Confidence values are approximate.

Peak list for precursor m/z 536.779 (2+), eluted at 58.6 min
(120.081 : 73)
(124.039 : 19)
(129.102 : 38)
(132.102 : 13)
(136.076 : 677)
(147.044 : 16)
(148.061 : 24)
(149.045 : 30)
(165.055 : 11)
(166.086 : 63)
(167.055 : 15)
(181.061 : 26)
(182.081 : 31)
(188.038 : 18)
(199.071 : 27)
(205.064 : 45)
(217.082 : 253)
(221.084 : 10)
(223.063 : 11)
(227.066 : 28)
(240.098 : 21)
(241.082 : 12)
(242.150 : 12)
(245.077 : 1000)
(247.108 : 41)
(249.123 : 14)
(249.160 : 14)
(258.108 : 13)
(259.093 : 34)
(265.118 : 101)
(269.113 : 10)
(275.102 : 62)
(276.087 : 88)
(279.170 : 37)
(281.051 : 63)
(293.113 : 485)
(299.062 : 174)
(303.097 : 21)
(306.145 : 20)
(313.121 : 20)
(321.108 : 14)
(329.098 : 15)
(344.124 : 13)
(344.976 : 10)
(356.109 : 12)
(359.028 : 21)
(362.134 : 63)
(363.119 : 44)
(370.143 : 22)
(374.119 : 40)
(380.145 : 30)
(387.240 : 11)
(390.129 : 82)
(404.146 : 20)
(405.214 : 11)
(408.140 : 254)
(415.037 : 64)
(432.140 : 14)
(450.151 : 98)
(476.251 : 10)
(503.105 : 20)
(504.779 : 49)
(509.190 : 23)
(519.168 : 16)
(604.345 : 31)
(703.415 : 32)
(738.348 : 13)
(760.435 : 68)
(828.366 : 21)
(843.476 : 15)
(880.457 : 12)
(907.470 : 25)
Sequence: KYLQAVGM(ox)F [high]
Mods: oxidation on M8; Chemical formula: C50H77N11O13S; Calculated monoisotopic mass: 1071.5423 Da; Explained intensity: 24%; Cleavages seen: 4 of 8; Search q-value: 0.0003; From protein: Cytoplasmic aconitate hydratase (ACO1, P21399); Neutral mass: 1071.543 Da; Residues whose order the peaks leave open: K1-A5
Peak assignments:
166.086  y1+
313.121  y2+
370.143  y3+
604.345  b5+
703.415  b6+
760.435  b7+
907.470  b8+
249.123  y2-CH4SO+
306.145  y3-CH4SO+
405.214  y4-CH4SO+
476.251  y5-CH4SO+
880.457  y8-CH4SO+
387.240  b3-H2O+
843.476  b8-CH4SO+
504.779  precursor-CH4SO++
120.081  immonium F
136.076  immonium Y

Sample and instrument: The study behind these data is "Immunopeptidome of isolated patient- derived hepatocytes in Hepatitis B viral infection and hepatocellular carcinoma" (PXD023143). The sample derives from Homo sapiens. Sample details: extract: HLA-I bound peptides (immunoprecipitation). No protease digestion was performed before the peptides were measured. Fragmentation: HCD; instrument: Orbitrap Fusion Lumos.